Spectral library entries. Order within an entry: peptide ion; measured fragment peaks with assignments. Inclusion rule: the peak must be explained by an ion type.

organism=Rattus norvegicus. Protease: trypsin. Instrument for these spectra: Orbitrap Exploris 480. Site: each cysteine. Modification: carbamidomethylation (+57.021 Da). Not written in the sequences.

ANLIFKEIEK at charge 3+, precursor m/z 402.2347
120.081, 1000 (imm. F)
129.102, 913 (y1-H2O)
147.113, 445 (y1)
186.087, 338 (b2)
258.145, 140 (y2-H2O)
389.239, 176 (y3)
397.226, 255 (y6++)
518.282, 310 (y4)
646.378, 322 (y5)
793.445, 560 (y6)
906.530, 162 (y7)
ID confidence: very high

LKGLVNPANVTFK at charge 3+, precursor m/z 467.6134
120.081, 510 (imm. F)
129.102, 1000 (y1-H2O)
147.113, 407 (y1)
283.140, 144 (int(NPA))
294.181, 236 (y2)
327.203, 174 (int(LVN))
395.229, 290 (y3)
412.290, 92 (b4)
483.365, 252 (a5)
511.361, 110 (b5)
608.335, 368 (y5)
625.403, 490 (b6)
679.378, 226 (y6)
776.430, 576 (y7)
ID confidence: very high

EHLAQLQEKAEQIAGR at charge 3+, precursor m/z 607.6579
175.119, 400 (y1)
200.103, 232 (int(AQ))
200.139, 195 (int(KA))
240.134, 363 (int(EK-H2O))
249.098, 1000 (b2-H2O)
258.145, 209 (int(EK))
267.109, 931 (b2)
303.178, 234 (y3)
313.187, 254 (int(LAQ))
380.192, 368 (b3)
544.321, 285 (y5)
673.364, 432 (y6)
744.401, 848 (y7)
872.496, 486 (y8)
1001.539, 423 (y9)
1129.595, 266 (y10)
1242.684, 259 (y11)
1353.720, 216 (y12-NH3)
1441.779, 510 (y13)
1554.859, 370 (y14)
ID confidence: very high

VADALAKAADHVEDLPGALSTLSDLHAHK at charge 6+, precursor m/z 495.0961
129.102, 144 (y1-H2O)
143.118, 145 (a2)
147.113, 106 (y1)
155.081, 156 (int(PG))
161.092, 120 (int(ST-CO))
171.113, 118 (b2)
189.087, 141 (int(ST))
201.123, 79 (int(LS))
209.103, 77 (int(HA))
226.119, 73 (int(PGA))
258.108, 65 (int(ADA))
266.163, 73 (y2-H2O)
284.173, 70 (y2)
286.140, 94 (b3)
355.209, 110 (y3)
357.177, 97 (b4)
371.192, 75 (int(ADAL))
492.267, 114 (y4)
605.351, 161 (y5)
720.379, 137 (y6)
760.391, 375 (b15++)
807.410, 561 (y7)
920.495, 358 (y8)
1021.542, 153 (y9)
1063.552, 162 (b11)
1108.574, 271 (y10)
1291.662, 65 (b13)
1406.691, 1000 (b14)
1673.848, 170 (b17)
ID confidence: very high